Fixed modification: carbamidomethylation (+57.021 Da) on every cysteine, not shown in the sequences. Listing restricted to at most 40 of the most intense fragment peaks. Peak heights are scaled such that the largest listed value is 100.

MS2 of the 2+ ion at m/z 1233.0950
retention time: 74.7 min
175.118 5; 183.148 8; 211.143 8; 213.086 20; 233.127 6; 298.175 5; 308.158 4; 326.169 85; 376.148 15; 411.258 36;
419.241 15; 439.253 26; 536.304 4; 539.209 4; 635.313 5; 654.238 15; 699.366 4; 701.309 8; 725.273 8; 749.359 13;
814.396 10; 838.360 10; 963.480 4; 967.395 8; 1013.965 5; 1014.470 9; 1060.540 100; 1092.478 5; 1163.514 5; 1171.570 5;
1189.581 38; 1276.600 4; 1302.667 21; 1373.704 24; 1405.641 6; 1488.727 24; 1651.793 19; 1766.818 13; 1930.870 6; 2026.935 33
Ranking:
#1 LPDLPYDYDALEPTINTDIMR, probability 0.99
Modified residues: none
Chemical formula: C110H169N25O37S
Theoretical neutral mass: 2464.1832 Da
Mass error: -3.1 ppm
Intensity explained: 95%
Cleavages seen: 16 of 20
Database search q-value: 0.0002
Neutral mass: 2464.175 Da
Peptide ends: one end was not made by the enzyme
Fragment assignments:
175.118  y1
419.241  y3
635.313  y5
749.359  y6
963.480  y8
1060.540  y9
1189.581  y10
1302.667  y11
1373.704  y12
1488.727  y13
1651.793  y14
1766.818  y15
2026.935  y17
1013.965  y17 2+
211.143  b2
326.169  b3
439.253  b4
536.304  b5
699.366  b6
814.396  b7
1092.478  b9
1163.514  b10
1276.600  b11
1405.641  b12
1171.570  y10-H2O
308.158  b3-H2O
183.148  a2
298.175  a3
411.258  a4
213.086  int PD
376.148  int PYD
539.209  int PYDY
654.238  int PYDYD
701.309  int PDLPYD
725.273  int PYDYDA
1014.470  y17 2+ isotope

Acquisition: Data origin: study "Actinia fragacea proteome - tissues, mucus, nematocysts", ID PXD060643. Source species: Actinia fragacea. Recorded for this sample: extract: SDT buffer protein extract, trypsin digest. Digested with trypsin. Analysis was carried out on Q Exactive HF.